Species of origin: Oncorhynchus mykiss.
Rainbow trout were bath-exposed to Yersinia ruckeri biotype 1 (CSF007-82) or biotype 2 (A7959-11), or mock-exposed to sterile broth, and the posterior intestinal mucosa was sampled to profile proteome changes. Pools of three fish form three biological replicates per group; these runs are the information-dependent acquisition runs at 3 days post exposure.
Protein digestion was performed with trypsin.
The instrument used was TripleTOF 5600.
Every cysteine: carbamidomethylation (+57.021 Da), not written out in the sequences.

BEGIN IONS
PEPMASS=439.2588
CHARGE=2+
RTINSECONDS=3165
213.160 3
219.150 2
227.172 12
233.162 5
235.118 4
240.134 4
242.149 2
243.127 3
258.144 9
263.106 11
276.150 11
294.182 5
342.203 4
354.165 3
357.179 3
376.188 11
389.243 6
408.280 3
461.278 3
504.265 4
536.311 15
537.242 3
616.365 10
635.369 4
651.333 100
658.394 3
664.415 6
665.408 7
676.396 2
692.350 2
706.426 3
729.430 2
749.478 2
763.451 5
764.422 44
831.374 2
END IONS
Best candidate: LIDFIEK (prob. 80%)
Ions assigned: 227.17 [b2], 258.14 [y2-H2O], 263.11 [internal DF], 276.15 [y2], 342.20 [b3], 376.19 [internal IDF], 389.24 [y3], 536.31 [y4], 651.33 [y5], 764.42 [y6]